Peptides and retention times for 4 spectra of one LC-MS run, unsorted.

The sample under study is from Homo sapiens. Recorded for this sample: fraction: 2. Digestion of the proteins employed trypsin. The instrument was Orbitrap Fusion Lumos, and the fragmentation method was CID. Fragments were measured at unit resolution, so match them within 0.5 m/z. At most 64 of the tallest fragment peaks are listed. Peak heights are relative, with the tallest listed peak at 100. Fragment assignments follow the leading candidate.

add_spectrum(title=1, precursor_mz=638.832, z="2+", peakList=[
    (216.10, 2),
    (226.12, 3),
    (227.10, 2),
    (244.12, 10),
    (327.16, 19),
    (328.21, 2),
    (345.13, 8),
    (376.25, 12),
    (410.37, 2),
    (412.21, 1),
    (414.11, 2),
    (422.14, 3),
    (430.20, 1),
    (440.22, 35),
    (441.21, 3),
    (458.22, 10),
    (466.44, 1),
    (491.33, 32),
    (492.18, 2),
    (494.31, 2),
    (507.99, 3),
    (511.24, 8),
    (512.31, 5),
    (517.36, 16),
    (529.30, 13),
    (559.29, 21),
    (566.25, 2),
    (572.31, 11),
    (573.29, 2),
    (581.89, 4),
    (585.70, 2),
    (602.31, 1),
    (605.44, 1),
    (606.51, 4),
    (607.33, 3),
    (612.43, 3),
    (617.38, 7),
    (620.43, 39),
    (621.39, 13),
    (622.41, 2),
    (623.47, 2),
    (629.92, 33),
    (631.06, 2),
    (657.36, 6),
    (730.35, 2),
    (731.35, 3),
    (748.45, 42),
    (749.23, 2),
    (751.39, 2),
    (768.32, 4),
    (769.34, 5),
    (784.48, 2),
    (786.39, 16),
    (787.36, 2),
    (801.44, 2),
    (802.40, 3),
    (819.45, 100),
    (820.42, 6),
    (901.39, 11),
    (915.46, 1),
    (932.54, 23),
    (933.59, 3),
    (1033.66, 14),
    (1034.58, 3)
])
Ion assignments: 376.25 y1 +K[TMT6plex]; 491.33 y2 +D; 620.43 y3 +E; 748.45 y4 +Q; 819.45 y5 +A; 932.54 y6 +I; 1033.66 y7 +T; 517.36 y7^2; 581.89 y8^2 +E; 244.12 b2 +NE; 345.13 b3 +T; 458.22 b4 +I; 529.30 b5 +A; 657.36 b6 +Q; 786.39 b7 +E; 901.39 b8 +D; 730.35 y4-18; 731.35 y4-17; 801.44 y5-18; 802.40 y5-17; 226.12 b2-18; 327.16 b3-18; 440.22 b4-18; 511.24 b5-18; 768.32 b7-18; 769.34 b7-17; 629.92 precursor-18^2; 492.18 y2 iso1; 621.39 y3 iso1; 787.36 b7 iso1; 820.42 y5 iso1; 933.59 y6 iso1; 1034.58 y7 iso1
Rank 1: NETIAQEDK[TMT6plex] (0.99)
Elution time: 21.0 minutes

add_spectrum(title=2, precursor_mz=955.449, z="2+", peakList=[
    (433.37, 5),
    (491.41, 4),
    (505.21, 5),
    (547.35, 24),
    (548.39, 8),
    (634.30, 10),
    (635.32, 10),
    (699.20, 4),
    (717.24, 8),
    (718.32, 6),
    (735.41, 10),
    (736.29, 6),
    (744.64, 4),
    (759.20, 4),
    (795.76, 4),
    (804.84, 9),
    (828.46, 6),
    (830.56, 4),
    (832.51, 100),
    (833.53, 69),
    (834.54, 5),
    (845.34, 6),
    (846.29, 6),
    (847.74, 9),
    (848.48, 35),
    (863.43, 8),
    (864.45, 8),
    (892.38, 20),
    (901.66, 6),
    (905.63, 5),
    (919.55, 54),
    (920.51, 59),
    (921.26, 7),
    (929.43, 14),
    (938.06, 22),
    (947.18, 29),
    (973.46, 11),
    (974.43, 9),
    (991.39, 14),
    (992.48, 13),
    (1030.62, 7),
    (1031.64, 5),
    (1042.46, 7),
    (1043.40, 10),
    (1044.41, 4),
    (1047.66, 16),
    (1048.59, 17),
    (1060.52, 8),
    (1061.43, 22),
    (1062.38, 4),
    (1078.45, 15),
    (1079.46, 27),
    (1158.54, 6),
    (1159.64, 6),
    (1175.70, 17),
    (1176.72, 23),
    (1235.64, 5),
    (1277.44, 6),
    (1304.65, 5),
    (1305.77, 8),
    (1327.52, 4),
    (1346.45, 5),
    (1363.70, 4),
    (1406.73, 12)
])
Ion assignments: 433.37 y2 +GK[TMT6plex]; 547.35 y4 +GG; 634.30 y5 +S; 832.51 y7 +PT; 919.55 y8 +S; 1047.66 y9 +Q; 1175.70 y10 +Q; 1304.65 y11 +E; 505.21 b5; 863.43 b8 +TEQ; 991.39 b9 +Q; 1078.45 b10 +S; 1363.70 b13 +PTS; 901.66 y8-18; 1030.62 y9-17; 717.24 b7-18; 845.34 b8-18; 973.46 b9-18; 1060.52 b10-18; 1061.43 b10-17; 735.41 y6 or b7; 548.39 y4 iso1; 833.53 y7 iso1; 1031.64 y9-17 iso1; 1062.38 b10-17 iso1
Rank 1: SQSSDTEQQSPTSGGGK[TMT6plex] (0.99)
Elution time: 12.7 minutes

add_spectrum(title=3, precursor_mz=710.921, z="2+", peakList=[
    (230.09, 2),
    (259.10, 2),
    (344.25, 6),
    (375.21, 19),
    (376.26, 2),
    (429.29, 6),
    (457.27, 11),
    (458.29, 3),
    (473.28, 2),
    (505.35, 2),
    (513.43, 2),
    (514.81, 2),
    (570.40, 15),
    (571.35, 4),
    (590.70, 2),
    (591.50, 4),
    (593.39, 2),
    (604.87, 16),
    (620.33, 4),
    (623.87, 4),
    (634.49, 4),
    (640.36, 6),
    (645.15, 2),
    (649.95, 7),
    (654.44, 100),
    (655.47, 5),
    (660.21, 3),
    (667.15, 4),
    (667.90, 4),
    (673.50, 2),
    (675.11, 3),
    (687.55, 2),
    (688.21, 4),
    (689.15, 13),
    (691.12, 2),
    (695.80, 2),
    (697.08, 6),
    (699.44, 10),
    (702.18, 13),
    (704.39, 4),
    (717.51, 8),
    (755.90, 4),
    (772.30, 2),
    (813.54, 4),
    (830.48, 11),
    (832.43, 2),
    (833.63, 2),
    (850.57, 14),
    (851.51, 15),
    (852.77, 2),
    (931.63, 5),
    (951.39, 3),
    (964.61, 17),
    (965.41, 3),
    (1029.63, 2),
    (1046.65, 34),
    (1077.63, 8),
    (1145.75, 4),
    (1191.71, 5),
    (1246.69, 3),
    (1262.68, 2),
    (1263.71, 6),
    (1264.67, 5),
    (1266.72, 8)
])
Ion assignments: 375.21 y3 +VTR; 704.39 y6 +LTD; 851.51 y7 +F; 964.61 y8 +L; 1077.63 y9 +I; 344.25 b1 +[TMT6plex]-N; 457.27 b2 +I; 570.40 b3 +L; 717.51 b4 +F; 830.48 b5 +L; 931.63 b6 +T; 1046.65 b7 +D; 1145.75 b8 +V; 1246.69 b9 +T; 473.28 y4-17; 699.44 b4-18; 813.54 b5-17; 1029.63 b7-17; 429.29 a2; 702.18 precursor-18^2; 376.26 y3 iso1; 458.29 b2 iso1; 571.35 b3 iso1; 965.41 y8 iso1
Rank 1: [TMT6plex]-NILFLTDVTR (0.99)
Elution time: 112.2 minutes

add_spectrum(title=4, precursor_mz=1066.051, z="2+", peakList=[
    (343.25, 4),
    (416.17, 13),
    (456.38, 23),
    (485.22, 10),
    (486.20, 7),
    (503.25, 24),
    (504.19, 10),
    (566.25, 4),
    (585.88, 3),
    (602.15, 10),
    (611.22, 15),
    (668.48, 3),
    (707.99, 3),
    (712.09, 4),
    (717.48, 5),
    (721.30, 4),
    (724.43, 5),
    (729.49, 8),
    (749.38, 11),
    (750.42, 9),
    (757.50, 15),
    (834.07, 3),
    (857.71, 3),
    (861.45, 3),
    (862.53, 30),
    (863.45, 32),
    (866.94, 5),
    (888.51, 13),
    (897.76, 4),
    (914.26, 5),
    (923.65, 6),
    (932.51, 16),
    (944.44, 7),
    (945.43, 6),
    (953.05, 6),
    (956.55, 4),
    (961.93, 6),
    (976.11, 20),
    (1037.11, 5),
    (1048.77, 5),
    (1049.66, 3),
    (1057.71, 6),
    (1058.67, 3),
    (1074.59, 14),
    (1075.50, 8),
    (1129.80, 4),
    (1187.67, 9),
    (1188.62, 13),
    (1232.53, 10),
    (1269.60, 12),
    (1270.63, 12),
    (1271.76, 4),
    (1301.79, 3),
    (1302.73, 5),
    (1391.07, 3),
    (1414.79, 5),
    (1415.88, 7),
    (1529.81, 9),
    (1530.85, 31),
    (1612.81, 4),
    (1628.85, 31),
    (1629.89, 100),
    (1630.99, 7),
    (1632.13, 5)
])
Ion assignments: 503.25 y4; 602.15 y5 +V; 717.48 y6 +D; 944.44 y8 +NL; 1269.60 y11 +PDI; 343.25 b1 +[TMT6plex]-I; 749.38 b4 +YNE; 862.53 b5 +I; 1074.59 b7 +PD; 1187.67 b8 +I; 1301.79 b9 +N; 1414.79 b10 +L; 1529.81 b11 +D; 1628.85 b12 +V; 485.22 y4-18; 504.19 y4 iso1; 1075.50 b7 iso1
Rank 1: [TMT6plex]-IYNEIPDINLDVPHSY (0.99)
Elution time: 123.1 minutes